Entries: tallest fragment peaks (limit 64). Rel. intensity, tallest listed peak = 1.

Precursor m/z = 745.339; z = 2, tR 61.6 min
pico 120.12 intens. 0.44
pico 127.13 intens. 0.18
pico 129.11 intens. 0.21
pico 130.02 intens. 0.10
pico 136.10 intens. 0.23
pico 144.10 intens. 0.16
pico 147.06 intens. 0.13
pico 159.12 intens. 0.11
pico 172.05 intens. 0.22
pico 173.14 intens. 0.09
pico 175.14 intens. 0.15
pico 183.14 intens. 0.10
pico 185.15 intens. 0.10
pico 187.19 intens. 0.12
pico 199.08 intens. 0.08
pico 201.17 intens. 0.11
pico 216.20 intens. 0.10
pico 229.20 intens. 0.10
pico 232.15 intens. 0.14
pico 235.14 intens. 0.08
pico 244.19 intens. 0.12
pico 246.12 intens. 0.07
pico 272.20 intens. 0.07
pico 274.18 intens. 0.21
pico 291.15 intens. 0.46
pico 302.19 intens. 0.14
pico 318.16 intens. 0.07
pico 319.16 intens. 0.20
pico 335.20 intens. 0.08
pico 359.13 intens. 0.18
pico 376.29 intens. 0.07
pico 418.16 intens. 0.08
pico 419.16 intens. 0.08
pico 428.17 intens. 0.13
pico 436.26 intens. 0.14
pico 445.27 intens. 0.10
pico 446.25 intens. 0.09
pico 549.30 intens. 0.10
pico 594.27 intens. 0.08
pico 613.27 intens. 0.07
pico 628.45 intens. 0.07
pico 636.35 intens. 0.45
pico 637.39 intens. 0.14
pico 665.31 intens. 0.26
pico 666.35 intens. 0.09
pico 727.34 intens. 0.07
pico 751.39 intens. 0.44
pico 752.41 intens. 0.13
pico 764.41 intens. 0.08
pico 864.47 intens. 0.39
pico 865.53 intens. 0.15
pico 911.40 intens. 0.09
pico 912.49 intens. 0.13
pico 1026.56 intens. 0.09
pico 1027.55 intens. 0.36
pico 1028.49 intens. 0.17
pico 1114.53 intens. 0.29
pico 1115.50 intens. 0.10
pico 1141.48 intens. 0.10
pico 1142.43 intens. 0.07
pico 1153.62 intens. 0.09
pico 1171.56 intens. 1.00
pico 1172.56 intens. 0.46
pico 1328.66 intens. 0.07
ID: [+57.0215]-NFGSYLDSLTC[+57.0215]R
Chance of being right: 0.75
Other candidates: another sequence or form [0.25]
Ions assigned: 120.12: F immonium, 136.10: Y immonium, 144.10: a1, 172.05: b1, 175.14: y1, 291.15: a2, 302.19: b2-NH3, 318.16: y2-NH3, 319.16: b2, 335.20: y2, 359.13: b3-NH3, 418.16: y3-H2O, 436.26: y3, 445.27: b4-H2O, 549.30: y4, 636.35: y5, 637.39: y5 M+1, 751.39: y6, 752.41: y6 M+1, 864.47: y7, 865.53: y7 M+1, 1026.56: a9, 1027.55: y8, 1028.49: y8 M+1, 1114.53: y9, 1115.50: y9 M+1, 1153.62: y10-H2O, 1171.56: y10, 1172.56: y10 M+1

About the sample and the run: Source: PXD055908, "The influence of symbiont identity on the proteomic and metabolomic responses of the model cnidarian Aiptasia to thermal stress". The specimen is from Exaiptasia diaphana. The sample: material: host tissue fraction (symbionts removed). Digestion protease: trypsin. The mass spectrometer used was Orbitrap Fusion Lumos, with HCD as the fragmentation method. Low-resolution MS/MS; allow 0.5 m/z on fragment masses.